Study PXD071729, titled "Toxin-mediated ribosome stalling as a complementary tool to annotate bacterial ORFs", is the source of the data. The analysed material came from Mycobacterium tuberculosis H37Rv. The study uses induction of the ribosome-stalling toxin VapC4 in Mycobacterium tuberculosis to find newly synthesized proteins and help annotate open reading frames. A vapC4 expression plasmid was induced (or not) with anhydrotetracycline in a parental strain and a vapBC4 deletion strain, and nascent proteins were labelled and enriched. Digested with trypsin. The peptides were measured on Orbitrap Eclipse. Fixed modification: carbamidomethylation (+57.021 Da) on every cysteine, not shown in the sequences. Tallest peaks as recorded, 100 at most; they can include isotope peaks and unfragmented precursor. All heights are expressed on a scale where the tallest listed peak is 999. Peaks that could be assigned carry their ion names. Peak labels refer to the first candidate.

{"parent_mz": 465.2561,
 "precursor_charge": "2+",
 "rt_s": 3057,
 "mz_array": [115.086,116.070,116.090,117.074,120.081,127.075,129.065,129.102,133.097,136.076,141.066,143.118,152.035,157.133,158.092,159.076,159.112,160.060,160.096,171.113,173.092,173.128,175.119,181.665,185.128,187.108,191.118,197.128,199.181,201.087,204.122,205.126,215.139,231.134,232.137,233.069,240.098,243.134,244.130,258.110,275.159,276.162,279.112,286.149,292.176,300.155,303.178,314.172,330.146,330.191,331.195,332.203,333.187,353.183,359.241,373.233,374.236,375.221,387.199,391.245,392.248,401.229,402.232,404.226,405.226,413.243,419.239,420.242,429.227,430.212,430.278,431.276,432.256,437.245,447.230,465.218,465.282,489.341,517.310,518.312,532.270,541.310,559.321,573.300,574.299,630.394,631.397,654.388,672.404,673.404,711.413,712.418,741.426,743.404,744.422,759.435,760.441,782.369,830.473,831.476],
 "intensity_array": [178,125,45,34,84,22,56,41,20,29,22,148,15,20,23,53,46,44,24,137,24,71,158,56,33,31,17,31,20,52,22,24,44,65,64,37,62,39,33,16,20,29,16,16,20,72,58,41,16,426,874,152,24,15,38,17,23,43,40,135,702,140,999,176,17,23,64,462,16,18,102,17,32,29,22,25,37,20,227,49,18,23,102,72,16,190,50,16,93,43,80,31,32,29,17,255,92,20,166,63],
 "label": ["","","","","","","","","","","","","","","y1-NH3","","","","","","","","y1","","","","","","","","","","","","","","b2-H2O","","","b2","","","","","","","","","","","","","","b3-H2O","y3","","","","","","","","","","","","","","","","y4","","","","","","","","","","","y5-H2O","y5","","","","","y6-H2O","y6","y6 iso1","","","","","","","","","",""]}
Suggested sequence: EQLEAALR, fairly confident
Chemical formula: C39H68N12O14
Calculated mass: 928.4978 Da
Error: -0.2 ppm
Explained intensity: 8%
Bond coverage: 5 of 7
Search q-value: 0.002
Protein match: Uncharacterized protein Rv2226 (Rv2226, P9WLH9)
Likely interfering peptide: VAELITGAR, charge 2, m/z 465.27; its peaks: b2 171.113, b3 300.155, y3 303.178, y4 404.226, b4 413.243, y5 517.310, y6 630.394, y7 759.435, y8 830.473